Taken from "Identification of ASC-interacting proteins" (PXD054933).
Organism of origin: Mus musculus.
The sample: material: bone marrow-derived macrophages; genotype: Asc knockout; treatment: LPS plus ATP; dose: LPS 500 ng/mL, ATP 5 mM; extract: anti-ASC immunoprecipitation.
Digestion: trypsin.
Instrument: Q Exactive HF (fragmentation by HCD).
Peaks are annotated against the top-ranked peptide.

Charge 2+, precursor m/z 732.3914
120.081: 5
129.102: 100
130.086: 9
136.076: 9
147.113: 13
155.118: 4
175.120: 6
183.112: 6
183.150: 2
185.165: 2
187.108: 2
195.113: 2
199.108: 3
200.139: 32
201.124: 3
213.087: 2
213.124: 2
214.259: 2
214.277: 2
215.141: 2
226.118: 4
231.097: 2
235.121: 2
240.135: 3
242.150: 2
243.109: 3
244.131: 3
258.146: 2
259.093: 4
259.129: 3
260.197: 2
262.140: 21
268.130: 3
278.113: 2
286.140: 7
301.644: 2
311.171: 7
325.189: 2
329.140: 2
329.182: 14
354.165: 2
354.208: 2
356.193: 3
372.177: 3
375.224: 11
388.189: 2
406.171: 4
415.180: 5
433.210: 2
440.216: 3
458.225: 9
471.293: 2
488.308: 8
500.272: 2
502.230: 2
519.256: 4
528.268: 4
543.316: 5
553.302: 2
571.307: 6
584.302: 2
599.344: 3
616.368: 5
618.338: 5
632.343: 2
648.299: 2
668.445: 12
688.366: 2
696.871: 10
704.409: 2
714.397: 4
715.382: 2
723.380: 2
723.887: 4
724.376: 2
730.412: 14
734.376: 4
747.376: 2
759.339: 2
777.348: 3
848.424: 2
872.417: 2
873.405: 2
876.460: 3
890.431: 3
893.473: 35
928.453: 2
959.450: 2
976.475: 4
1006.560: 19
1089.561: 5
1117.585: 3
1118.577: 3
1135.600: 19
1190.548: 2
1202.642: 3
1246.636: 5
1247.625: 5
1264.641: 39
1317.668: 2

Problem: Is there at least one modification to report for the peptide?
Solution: No modification to report.

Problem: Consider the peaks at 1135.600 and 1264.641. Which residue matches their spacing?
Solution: The interval measures 129.041 and matches glutamate (E), residue mass 129.043.

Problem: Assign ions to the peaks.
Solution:
y1: 147.113
y2: 262.140
y3: 375.224
y4: 488.308
y5: 616.368
y6: 730.412
y7: 893.473
y8: 1006.560
y9: 1135.600
y10: 1264.641
y11^2: 696.871
b2: 200.139
b3: 329.182
b4: 458.225
b5: 571.307
b6: 734.376
b8: 976.475
b9: 1089.561
b10: 1202.642
b11: 1317.668
y1-H2O: 129.102
y1-NH3: 130.086
y2-H2O: 244.131
y5-NH3: 599.344
y9-H2O: 1117.585
y9-NH3: 1118.577
y10-H2O: 1246.636
y10-NH3: 1247.625
y11-NH3^2: 688.366
b2-NH3: 183.112
b3-H2O: 311.171
b4-H2O: 440.216
b5-H2O: 553.302
b8-NH3: 959.450
a5: 543.316
p-H2O^2: 723.380
int EE-CO: 231.097
int KE-H2O: 240.135
int QL: 242.150
int NQ: 243.109
int KE: 258.146
int EE: 259.093
int YN: 278.113
int EEI-H2O: 354.165
int NQL: 356.193
int EEI: 372.177
int YNQ: 406.171
int KEEI: 500.272
int IYNQ: 519.256
Y immonium: 136.076

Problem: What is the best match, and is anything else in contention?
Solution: AKEEIYNQLLDK (prob. 0.99)